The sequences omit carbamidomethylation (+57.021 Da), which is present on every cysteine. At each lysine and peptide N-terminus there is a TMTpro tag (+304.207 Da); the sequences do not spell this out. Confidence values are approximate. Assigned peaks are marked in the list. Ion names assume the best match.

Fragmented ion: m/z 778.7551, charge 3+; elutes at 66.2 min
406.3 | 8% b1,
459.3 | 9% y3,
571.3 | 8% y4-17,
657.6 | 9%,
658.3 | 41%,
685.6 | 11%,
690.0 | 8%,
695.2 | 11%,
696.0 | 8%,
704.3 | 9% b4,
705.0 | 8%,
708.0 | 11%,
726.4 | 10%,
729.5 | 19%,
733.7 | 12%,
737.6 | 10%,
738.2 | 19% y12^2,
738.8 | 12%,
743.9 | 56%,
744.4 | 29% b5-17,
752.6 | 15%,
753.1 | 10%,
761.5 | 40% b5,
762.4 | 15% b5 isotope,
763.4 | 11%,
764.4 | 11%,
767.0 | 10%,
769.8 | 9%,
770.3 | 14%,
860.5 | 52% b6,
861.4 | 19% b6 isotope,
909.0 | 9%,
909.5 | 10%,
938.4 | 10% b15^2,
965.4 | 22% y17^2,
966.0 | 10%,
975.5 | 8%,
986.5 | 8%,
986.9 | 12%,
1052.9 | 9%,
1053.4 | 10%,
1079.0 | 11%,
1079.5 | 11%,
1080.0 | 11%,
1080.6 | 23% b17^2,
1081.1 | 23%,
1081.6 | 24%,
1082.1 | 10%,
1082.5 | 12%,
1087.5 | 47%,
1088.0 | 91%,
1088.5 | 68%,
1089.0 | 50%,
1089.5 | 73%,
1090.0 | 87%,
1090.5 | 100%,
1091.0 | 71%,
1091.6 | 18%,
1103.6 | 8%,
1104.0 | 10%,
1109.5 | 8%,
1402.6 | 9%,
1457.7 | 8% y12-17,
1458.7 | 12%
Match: TLGQGVPFGQQISEEQRR [strong, 90%]
Modifications: only the fixed ones | Formula: C94[13C]7H165N29[15N]2O32 | Calculated mass: 2333.2412 Da | Matched intensity: 19% | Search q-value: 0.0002 | Protein: Uncharacterized protein (KY5_3950, A0A291QBM5) | Position in protein: 928-945 | Neutral mass: 2333.243 Da

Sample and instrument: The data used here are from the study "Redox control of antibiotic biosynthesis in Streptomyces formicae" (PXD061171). Species: Streptomyces formicae. Recorded for this sample: material: whole-cell biomass; medium: SFM agar; time: 5 days growth. Proteins were subjected to digestion with trypsin. The fragmentation method was CID, and the measurements were made on Orbitrap Eclipse. MS2 resolution: low (0.5 m/z tolerance).